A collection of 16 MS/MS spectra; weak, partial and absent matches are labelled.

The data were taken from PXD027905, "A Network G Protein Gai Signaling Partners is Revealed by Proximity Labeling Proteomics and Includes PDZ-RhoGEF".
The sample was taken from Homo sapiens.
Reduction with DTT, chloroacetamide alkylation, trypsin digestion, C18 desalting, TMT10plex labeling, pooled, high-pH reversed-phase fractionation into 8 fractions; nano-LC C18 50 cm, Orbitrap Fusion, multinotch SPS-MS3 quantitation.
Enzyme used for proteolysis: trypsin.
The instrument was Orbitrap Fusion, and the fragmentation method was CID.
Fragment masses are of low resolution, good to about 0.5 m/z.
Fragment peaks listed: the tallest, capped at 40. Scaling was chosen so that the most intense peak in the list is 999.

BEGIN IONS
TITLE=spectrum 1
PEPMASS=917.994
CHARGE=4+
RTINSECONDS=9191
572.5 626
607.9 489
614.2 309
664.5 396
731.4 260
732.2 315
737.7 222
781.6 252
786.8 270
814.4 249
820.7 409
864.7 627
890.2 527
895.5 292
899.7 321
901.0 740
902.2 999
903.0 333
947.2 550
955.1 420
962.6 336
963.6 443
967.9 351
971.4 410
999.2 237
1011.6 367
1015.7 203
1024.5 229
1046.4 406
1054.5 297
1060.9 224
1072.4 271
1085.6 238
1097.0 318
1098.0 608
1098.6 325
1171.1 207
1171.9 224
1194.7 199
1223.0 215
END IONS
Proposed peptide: [TMT6plex]-TFNLPVLEALFSDVNMQEYPDLIHIYK[TMT6plex] with an M+1 precursor
Estimated confidence: 0.85
Next best: [TMT6plex]-TFNLPVLEALFSDVN[Deamidated]MQEYPDLIHIYK[TMT6plex] (prob. 0.05)
Modifications: a TMT 6/10/11-plex tag on the N-terminus and a TMT 6/10/11-plex tag on K27 | Calculated monoisotopic mass: 3666.9413 Da | Neutral mass: 3667.947 Da (M+1 peak) | Stretches of unproven order: T1-L10, D13-V14, M16-D21, L22-K27
Assigned peaks (top candidate): [(1015.7, "y6"), (890.2, "y12^2"), (947.2, "y13^2"), (1054.5, "y15^2"), (1098.0, "y16^2"), (732.2, "y16^3"), (1171.1, "y17^2")]

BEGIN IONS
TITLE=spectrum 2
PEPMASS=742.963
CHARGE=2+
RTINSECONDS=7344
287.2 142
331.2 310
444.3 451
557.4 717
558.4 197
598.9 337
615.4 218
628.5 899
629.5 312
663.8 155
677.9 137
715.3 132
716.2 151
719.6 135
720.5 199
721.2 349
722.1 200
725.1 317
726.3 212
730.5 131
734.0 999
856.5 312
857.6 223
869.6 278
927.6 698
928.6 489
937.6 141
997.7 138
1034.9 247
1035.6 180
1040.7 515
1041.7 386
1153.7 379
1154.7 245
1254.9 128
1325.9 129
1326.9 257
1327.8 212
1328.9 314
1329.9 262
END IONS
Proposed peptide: [TMT6plex]-TLLAIQQQALR with an M+1 precursor
Estimated confidence: 0.99
Modifications: a TMT 6/10/11-plex tag on the N-terminus | Calculated monoisotopic mass: 1482.9085 Da | Neutral mass: 1483.911 Da (M+1 peak) | Stretches of unproven order: I5-Q6, Q8-R11
Assigned peaks: [(615.4, "y5"), (856.5, "y7"), (927.6, "y8"), (1040.7, "y9"), (1153.7, "y10"), (331.2, "b1"), (444.3, "b2"), (557.4, "b3"), (628.5, "b4"), (869.6, "b6"), (997.7, "b7"), (734.0, "precursor-H2O^2"), (558.4, "b3 isotope"), (629.5, "b4 isotope"), (928.6, "y8 isotope"), (1041.7, "y9 isotope"), (1154.7, "y10 isotope")]

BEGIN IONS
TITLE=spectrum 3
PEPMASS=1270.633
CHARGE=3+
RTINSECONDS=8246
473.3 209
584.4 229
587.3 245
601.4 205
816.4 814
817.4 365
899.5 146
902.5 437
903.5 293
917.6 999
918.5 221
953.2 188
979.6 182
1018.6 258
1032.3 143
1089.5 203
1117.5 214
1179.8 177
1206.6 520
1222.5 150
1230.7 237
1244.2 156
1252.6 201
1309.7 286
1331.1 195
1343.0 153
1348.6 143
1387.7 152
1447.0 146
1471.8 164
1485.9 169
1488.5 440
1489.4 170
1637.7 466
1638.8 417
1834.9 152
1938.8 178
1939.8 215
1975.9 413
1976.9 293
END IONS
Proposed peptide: [TMT6plex]-EINDVAGEIDSVTSSGTAPSTTVSTAATTPGSAIDTR with an M+1 precursor
Estimated confidence: 0.90
Modifications: a TMT 6/10/11-plex tag on the N-terminus | Calculated monoisotopic mass: 3807.8701 Da | Neutral mass: 3808.877 Da (M+1 peak) | Stretches of unproven order: E1-V12, T13-S15, P19-V23, S24-A26, P30-R37
Assigned peaks: [(816.4, "y8"), (1018.6, "y10"), (1089.5, "y11"), (1348.6, "y14"), (953.2, "y20^2"), (1032.3, "y22^2"), (1471.8, "b12"), (902.5, "b16^2"), (1975.9, "b18"), (1447.0, "b28^2"), (899.5, "y9-H2O"), (979.6, "b18-H2O^2"), (1222.5, "b23-H2O^2"), (1488.5, "b29-H2O^2"), (917.6, "y9 or y19^2"), (817.4, "y8 isotope"), (1976.9, "b18 isotope")]

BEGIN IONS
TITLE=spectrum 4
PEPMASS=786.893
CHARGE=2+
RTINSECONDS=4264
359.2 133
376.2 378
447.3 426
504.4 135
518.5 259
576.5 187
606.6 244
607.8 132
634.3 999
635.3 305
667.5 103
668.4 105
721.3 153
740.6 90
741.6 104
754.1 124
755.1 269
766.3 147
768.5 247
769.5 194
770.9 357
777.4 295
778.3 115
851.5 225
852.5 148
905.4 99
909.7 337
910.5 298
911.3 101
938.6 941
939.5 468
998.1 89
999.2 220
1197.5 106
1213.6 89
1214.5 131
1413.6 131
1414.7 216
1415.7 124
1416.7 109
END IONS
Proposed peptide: [TMT6plex]-EC[Carbamidomethyl]DSPSYQK[TMT6plex] with an M+1 precursor
Estimated confidence: 0.99
Modifications: a TMT 6/10/11-plex tag on the N-terminus, carbamidomethylation on C2 and a TMT 6/10/11-plex tag on K9 | Calculated monoisotopic mass: 1570.7703 Da | Neutral mass: 1571.771 Da (M+1 peak) | Stretches of unproven order: C2-D3, P5-S6
Assigned peaks: [(376.2, "y1"), (504.4, "y2"), (667.5, "y3"), (851.5, "y5"), (938.6, "y6"), (1213.6, "y8"), (359.2, "b1"), (634.3, "b3"), (721.3, "b4"), (905.4, "b6"), (777.4, "precursor-H2O^2"), (635.3, "b3 isotope"), (852.5, "y5 isotope"), (939.5, "y6 isotope")]

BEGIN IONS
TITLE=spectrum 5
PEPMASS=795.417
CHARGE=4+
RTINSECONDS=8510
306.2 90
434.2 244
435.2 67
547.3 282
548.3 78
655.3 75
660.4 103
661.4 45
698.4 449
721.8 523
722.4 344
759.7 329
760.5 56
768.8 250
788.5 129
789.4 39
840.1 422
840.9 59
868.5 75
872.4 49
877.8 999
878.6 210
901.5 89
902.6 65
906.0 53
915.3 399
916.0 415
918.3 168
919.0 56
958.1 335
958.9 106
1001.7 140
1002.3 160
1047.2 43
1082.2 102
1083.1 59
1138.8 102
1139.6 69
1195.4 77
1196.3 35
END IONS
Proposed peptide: [TMT6plex]-THLLSAAQGHMDEDVQEALLQIIQMR with an M+2 precursor
Estimated confidence: 0.90
Modifications: a TMT 6/10/11-plex tag on the N-terminus | Calculated monoisotopic mass: 3175.6321 Da | Neutral mass: 3177.639 Da (M+2 peak) | Stretches of unproven order: T1-D14, Q16-E17
Assigned peaks: [(306.2, "y2"), (434.2, "y3"), (547.3, "y4"), (660.4, "y5"), (788.5, "y6"), (901.5, "y7"), (868.5, "b14^2"), (918.3, "b15^2"), (698.4, "b17^3"), (1082.2, "b18^2"), (1138.8, "b19^2"), (759.7, "b19^3"), (1195.4, "b20^2"), (840.1, "b21^3"), (877.8, "b22^3"), (915.3, "b23^3"), (1001.7, "b25^3"), (721.8, "b18^3 or y12^2"), (435.2, "y3 isotope"), (548.3, "y4 isotope"), (661.4, "y5 isotope"), (789.4, "y6 isotope"), (902.6, "y7 isotope")]

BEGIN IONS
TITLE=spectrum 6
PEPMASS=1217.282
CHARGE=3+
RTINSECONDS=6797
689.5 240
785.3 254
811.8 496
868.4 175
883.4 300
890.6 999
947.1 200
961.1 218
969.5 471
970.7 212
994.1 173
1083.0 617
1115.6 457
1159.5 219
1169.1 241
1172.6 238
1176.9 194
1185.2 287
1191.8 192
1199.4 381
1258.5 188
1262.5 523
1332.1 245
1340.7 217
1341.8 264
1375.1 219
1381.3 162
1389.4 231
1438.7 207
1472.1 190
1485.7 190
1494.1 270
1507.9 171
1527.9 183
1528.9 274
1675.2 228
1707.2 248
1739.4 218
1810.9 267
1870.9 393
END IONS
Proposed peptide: [TMT6plex]-QFIAAQNLGPASGHGTPASSPSSSSLPSPMSPTPR with an M+1 precursor
Estimated confidence: 0.90
Modifications: a TMT 6/10/11-plex tag on the N-terminus | Calculated monoisotopic mass: 3647.8205 Da | Neutral mass: 3648.824 Da (M+1 peak) | Stretches of unproven order: Q1-A4, A5-Q6, P10-G13, G15-T16, P17-S20, P21-L26, P29-R35
Assigned peaks: [(785.3, "y7"), (969.5, "y9"), (1527.9, "y15"), (1083.0, "y22^2"), (883.4, "y28^3"), (1381.3, "y29^2"), (689.5, "b4"), (1115.6, "b8"), (1172.6, "b9"), (811.8, "b14^2"), (890.6, "b16^2"), (1389.4, "b27^2"), (1258.5, "y27-H2O^2"), (1332.1, "b26-NH3^2 or b26-H2O^2"), (1340.7, "b11 or b26^2")]

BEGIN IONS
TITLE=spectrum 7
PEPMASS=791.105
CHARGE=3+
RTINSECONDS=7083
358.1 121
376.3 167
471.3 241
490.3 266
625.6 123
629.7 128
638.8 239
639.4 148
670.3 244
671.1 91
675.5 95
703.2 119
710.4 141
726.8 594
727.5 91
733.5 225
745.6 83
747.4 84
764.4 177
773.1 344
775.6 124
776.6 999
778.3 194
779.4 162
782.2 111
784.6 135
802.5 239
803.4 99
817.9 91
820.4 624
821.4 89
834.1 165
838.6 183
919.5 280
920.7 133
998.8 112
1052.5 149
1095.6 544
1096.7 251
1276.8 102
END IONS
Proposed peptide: [TMT6plex]-QIPAAQEQPFIVSN[Deamidated]QNK[TMT6plex]
Estimated confidence: 0.45
Next best: [TMT6plex]-QIPAAQEQPFIVSNQ[Deamidated]NK[TMT6plex] (prob. 0.40); [TMT6plex]-QIPAAQEQPFIVSNQN[Deamidated]K[TMT6plex] (prob. 0.15)
Neutral mass: 2370.293 Da
Assigned peaks (top candidate): [(376.3, "y1"), (490.3, "y2"), (733.5, "y4"), (820.4, "y5"), (919.5, "y6"), (1276.8, "y9"), (638.8, "y9^2"), (703.2, "y10^2"), (471.3, "b2"), (639.4, "b4"), (710.4, "b5"), (838.6, "b6"), (1095.6, "b8"), (670.3, "b10^2"), (726.8, "b11^2"), (776.6, "b12^2"), (802.5, "y5-H2O"), (998.8, "b16^2 or y16-H2O^2"), (803.4, "y5-H2O isotope"), (920.7, "y6 isotope"), (1096.7, "b8 isotope")]

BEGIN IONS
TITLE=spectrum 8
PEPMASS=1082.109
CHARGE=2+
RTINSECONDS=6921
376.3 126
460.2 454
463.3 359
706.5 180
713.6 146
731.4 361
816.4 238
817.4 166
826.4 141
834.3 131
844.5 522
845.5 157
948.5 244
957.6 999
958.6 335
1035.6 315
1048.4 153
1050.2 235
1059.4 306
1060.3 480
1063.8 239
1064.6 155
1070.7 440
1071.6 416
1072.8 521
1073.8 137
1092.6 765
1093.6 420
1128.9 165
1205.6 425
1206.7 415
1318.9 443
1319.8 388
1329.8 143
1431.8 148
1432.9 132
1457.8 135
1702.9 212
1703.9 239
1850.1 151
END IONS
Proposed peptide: [TMT6plex]-ETPSSILLGSNQGSVSK[TMT6plex] with an M+1 precursor
Estimated confidence: 0.99
Modifications: a TMT 6/10/11-plex tag on the N-terminus and a TMT 6/10/11-plex tag on K17 | Calculated monoisotopic mass: 2161.1996 Da | Neutral mass: 2162.203 Da (M+1 peak) | Stretches of unproven order: E1-T2, P3-S5, G13-V15
Assigned peaks: [(376.3, "y1"), (463.3, "y2"), (706.5, "y5"), (834.3, "y6"), (948.5, "y7"), (1035.6, "y8"), (1092.6, "y9"), (1205.6, "y10"), (1318.9, "y11"), (1431.8, "y12"), (1702.9, "y15"), (460.2, "b2"), (731.4, "b5"), (844.5, "b6"), (957.6, "b7"), (1070.7, "b8"), (713.6, "b5-H2O"), (826.4, "b6-H2O"), (816.4, "a6 or y6-H2O"), (1072.8, "precursor-H2O^2"), (845.5, "b6 isotope"), (958.6, "b7 isotope"), (1093.6, "y9 isotope"), (1319.8, "y11 isotope"), (1432.9, "y12 isotope"), (1703.9, "y15 isotope")]

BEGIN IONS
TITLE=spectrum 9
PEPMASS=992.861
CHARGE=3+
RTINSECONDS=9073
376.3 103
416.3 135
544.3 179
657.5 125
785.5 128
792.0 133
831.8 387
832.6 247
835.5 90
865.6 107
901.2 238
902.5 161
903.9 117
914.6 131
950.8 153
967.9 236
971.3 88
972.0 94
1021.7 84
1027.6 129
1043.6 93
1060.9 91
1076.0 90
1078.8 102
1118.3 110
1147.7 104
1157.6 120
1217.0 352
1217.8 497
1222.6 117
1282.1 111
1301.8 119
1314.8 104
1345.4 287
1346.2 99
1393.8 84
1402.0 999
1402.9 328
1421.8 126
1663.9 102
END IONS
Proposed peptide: [TMT6plex]-YC[Carbamidomethyl]VQLSQ[Deamidated]IQAQISALEEQLQQIR
Estimated confidence: 0.40
Next best: [TMT6plex]-YC[Carbamidomethyl]VQ[Deamidated]LSQIQAQISALEEQLQQIR (prob. 0.35); [TMT6plex]-YC[Carbamidomethyl]VQLSQIQ[Deamidated]AQISALEEQLQQIR (prob. 0.10)
Neutral mass: 2975.561 Da
Assigned peaks (top candidate): [(416.3, "y3"), (544.3, "y4"), (657.5, "y5"), (785.5, "y6"), (914.6, "y7"), (1043.6, "y8"), (1314.8, "y11"), (1222.6, "b8"), (1421.8, "b10"), (831.8, "b12^2"), (967.9, "b15^2"), (1217.0, "b19^2"), (1345.4, "b21^2"), (1402.0, "b22^2"), (1393.8, "a10")]

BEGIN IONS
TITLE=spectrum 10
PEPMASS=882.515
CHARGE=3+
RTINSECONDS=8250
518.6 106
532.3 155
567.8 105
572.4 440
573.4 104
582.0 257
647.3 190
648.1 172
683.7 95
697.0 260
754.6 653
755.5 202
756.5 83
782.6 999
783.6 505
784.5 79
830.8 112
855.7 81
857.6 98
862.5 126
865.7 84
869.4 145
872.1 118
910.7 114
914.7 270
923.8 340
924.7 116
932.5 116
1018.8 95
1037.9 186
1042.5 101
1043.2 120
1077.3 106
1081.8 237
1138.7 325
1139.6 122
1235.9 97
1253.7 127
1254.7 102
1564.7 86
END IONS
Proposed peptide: [TMT6plex]-LLHYLGHVMVN[Deamidated]GPTTPIPVK[TMT6plex]
Estimated confidence: 0.98
Modifications: a TMT 6/10/11-plex tag on the N-terminus, deamidation on N11 and a TMT 6/10/11-plex tag on K20 | Calculated monoisotopic mass: 2644.5180 Da | Neutral mass: 2644.523 Da | Stretches of unproven order: L1-L5, G6-H7, P13-T15, P16-I17, P18-K20
Assigned peaks: [(572.4, "y3"), (782.6, "y5"), (1081.8, "y8"), (1138.7, "y9"), (1253.7, "y10"), (869.4, "b5"), (532.3, "b7^2"), (582.0, "b8^2"), (647.3, "b9^2"), (697.0, "b10^2"), (754.6, "b11^2"), (1564.7, "b12"), (932.5, "b15^2"), (1037.9, "b17^2"), (923.8, "b15-H2O^2"), (1077.3, "b18-H2O^2"), (573.4, "y3 isotope"), (783.6, "y5 isotope"), (1139.6, "y9 isotope"), (1254.7, "y10 isotope")]

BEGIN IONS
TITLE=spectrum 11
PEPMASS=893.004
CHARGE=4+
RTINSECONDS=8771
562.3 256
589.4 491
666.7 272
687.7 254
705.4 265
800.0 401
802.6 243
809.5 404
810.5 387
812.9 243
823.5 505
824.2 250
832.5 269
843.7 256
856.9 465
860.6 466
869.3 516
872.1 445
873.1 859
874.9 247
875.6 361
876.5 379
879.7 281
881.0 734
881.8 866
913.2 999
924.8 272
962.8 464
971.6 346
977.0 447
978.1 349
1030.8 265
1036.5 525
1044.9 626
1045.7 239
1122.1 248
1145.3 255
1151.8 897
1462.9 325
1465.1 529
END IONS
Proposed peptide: [TMT6plex]-EC[Carbamidomethyl]AN[Deamidated]GYLELLDHVLLTLQK[TMT6plex]PSPELK[TMT6plex]
Estimated confidence: 0.80
Neutral mass: 3567.987 Da
Assigned peaks: [(802.6, "y5"), (800.0, "y10^2"), (913.2, "y12^2"), (962.8, "y13^2"), (1145.3, "y16^2"), (705.4, "b4"), (823.5, "b12^2"), (873.1, "b13^2"), (1036.5, "b16^2"), (562.3, "a3")]

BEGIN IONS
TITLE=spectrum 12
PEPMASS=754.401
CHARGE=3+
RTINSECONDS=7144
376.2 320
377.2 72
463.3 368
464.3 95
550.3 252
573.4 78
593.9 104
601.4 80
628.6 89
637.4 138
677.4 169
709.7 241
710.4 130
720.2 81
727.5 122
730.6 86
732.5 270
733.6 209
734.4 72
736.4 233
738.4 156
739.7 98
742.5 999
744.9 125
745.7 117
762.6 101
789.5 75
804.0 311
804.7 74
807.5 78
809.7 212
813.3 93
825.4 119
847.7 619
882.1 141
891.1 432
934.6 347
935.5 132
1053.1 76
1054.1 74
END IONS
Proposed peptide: [TMT6plex]-EALN[Deamidated]SLSQLSYSTSSSK[TMT6plex]
Estimated confidence: 0.80
Neutral mass: 2260.181 Da
Assigned peaks: [(376.2, "y1"), (463.3, "y2"), (550.3, "y3"), (738.4, "y5"), (825.4, "y6"), (593.9, "b9^2"), (762.6, "b12^2"), (813.3, "b13^2"), (807.5, "y6-H2O"), (727.5, "b5-H2O"), (804.0, "b13-H2O^2"), (847.7, "b14-H2O^2"), (891.1, "b15-H2O^2"), (934.6, "b16-H2O^2"), (637.4, "y4 or b10^2"), (377.2, "y1 isotope"), (464.3, "y2 isotope")]

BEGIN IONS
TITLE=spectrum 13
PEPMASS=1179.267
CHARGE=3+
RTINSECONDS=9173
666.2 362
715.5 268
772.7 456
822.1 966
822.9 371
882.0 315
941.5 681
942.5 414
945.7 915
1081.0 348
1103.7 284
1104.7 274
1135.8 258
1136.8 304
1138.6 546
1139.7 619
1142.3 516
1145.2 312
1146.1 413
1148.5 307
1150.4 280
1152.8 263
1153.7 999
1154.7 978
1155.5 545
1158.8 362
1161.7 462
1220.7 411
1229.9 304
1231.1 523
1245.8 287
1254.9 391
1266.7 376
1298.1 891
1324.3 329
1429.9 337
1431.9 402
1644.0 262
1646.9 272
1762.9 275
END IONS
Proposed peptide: [TMT6plex]-VFHYVLDNLVNVMN[Deamidated]GYC[Carbamidomethyl]LPDPFFSSK[TMT6plex] with an M+1 precursor
Estimated confidence: 0.80
Next best: [TMT6plex]-VFHYVLDNLVN[Deamidated]VMNGYC[Carbamidomethyl]LPDPFFSSK[TMT6plex] with an M+1 precursor (prob. 0.10)
Neutral mass: 3534.779 Da (M+1 peak)
Assigned peaks (top candidate): [(941.5, "y6"), (1153.7, "y8"), (1266.7, "y9"), (1646.9, "y12"), (1103.7, "b7"), (666.2, "b9^2"), (1429.9, "b10"), (715.5, "b10^2"), (772.7, "b11^2"), (822.1, "b12^2"), (1298.1, "b20^2"), (942.5, "y6 isotope")]

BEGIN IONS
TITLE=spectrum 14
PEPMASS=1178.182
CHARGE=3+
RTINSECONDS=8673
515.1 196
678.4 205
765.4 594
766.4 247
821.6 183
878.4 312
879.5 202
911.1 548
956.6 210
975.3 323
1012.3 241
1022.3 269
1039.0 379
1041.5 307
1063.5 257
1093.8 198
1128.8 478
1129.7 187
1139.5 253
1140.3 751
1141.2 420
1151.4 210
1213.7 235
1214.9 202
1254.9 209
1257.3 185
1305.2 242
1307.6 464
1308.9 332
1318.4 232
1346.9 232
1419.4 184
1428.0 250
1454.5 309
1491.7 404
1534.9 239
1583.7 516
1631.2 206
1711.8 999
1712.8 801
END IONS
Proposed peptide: [TMT6plex]-VEETDMEDEFEQPTMSFESYLSYDQPR with an M+1 precursor
Estimated confidence: 0.98
Modifications: a TMT 6/10/11-plex tag on the N-terminus | Calculated monoisotopic mass: 3530.5221 Da | Neutral mass: 3531.524 Da (M+1 peak) | Stretches of unproven order: V1-E7, D8-E9, F10-E11, P13-M15, S16-E18, Y23-R27
Assigned peaks: [(678.4, "y5"), (765.4, "y6"), (878.4, "y7"), (1041.5, "y8"), (1128.8, "y9"), (1491.7, "y12"), (911.1, "y15^2"), (975.3, "y16^2"), (1063.5, "b7"), (1307.6, "b9"), (1583.7, "b11"), (1711.8, "b12"), (1428.0, "b22^2"), (1012.3, "b15-H2O^2"), (766.4, "y6 isotope"), (879.5, "y7 isotope"), (1129.7, "y9 isotope"), (1712.8, "b12 isotope")]

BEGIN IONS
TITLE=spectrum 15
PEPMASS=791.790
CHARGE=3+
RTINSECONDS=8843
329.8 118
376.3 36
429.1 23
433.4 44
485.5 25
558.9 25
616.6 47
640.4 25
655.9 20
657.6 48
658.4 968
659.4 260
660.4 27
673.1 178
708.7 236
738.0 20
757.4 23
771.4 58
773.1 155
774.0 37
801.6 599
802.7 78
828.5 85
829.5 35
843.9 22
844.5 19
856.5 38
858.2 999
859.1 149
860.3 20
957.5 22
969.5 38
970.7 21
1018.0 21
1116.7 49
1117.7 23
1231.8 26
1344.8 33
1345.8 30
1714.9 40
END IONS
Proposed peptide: [TMT6plex]-DLLSK[TMT6plex]ESLLSGIPEEQR with an M+1 precursor
Estimated confidence: 0.90
Modifications: a TMT 6/10/11-plex tag on the N-terminus and a TMT 6/10/11-plex tag on K5 | Calculated monoisotopic mass: 2371.3364 Da | Neutral mass: 2372.348 Da (M+1 peak) | Stretches of unproven order: D1-S7, L9-S10, I12-R17
Assigned peaks: [(771.4, "y6"), (828.5, "y7"), (1231.8, "b7"), (616.6, "b7^2"), (1344.8, "b8"), (673.1, "b8^2"), (773.1, "b10^2"), (801.6, "b11^2"), (1116.7, "a6"), (329.8, "y5^2 or b4^2"), (658.4, "y5 or b4"), (858.2, "y13^2 or b12^2"), (829.5, "y7 isotope"), (1345.8, "b8 isotope")]

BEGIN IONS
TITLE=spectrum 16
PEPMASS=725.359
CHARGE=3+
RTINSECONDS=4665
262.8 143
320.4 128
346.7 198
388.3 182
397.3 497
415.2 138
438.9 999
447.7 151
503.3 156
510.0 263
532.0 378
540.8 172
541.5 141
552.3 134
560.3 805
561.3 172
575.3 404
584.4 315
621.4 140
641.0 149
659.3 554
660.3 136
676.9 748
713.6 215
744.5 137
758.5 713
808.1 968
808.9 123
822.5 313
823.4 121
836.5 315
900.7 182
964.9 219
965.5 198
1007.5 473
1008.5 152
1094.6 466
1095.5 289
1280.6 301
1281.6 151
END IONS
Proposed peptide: [TMT6plex]-NAHS[Dehydrated]ATTWSGQYVGGAEAR
Estimated confidence: 0.75
Next best: [TMT6plex]-NAHSAT[Dehydrated]TWSGQYVGGAEAR (prob. 0.15)
Neutral mass: 2173.055 Da
Assigned peaks (top candidate): [(503.3, "y5"), (560.3, "y6"), (659.3, "y7"), (822.5, "y8"), (1007.5, "y10"), (1094.6, "y11"), (1280.6, "y12"), (641.0, "y12^2"), (415.2, "b2"), (552.3, "b3"), (621.4, "b4"), (346.7, "b5^2"), (447.7, "b7^2"), (540.8, "b8^2"), (584.4, "b9^2"), (676.9, "b11^2"), (758.5, "b12^2"), (808.1, "b13^2"), (836.5, "b14^2"), (900.7, "b16^2"), (964.9, "b17^2"), (575.3, "b9-H2O^2"), (397.3, "b6^2 or b2-H2O"), (561.3, "y6 isotope"), (660.3, "y7 isotope"), (823.4, "y8 isotope"), (1008.5, "y10 isotope"), (1095.5, "y11 isotope"), (1281.6, "y12 isotope")]